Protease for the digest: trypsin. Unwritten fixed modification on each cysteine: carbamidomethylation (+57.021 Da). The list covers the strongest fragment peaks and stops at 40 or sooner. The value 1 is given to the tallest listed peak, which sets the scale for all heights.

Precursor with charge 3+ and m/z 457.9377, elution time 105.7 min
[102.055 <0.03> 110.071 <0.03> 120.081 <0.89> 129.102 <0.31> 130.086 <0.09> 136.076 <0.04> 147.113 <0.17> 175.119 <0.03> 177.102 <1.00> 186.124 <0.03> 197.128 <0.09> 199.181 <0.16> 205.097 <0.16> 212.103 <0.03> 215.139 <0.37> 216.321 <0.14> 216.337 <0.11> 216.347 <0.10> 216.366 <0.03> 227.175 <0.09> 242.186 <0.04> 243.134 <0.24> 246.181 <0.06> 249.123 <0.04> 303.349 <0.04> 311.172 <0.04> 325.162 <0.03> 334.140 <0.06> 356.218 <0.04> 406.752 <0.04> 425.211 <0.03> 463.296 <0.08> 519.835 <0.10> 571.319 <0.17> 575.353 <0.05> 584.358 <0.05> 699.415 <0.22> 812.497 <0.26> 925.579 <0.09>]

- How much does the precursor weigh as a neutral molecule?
  1370.791 Da. Working: subtract the proton mass 1.00728 from the m/z, then multiply by 3.

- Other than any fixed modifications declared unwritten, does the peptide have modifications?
  No, nothing to report.

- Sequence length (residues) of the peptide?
  It contains 12 residues.

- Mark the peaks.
  177.102: a2+
120.081: imm(F)
215.139: internal EI-CO
129.102: y1-H2O+
812.497: y7+
243.134: internal EI
699.415: y6+
147.113: y1+
571.319: y5+
199.181: internal II-CO
205.097: b2+
519.835: y9++
925.579: y8+
227.175: internal II
130.086: y1-NH3+
463.296: y8++
334.140: b3+
246.181: y2+
575.353: y10-H2O++
584.358: y10++
406.752: y7++
242.186: internal LK
311.172: internal PNV
356.218: internal EII
102.055: imm(E)
425.211: internal NPNV
212.103: internal NP

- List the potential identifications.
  {"GFEIILKNPNVK": "almost certain, 99%"}

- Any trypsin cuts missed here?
  1 in total, after K7.

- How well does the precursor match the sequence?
  Computed m/z 457.9380, giving -0.7 ppm error.

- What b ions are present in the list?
  b2 and b3.

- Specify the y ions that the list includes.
  y1, y2, y5, y6, y7, y8, y9 and y10.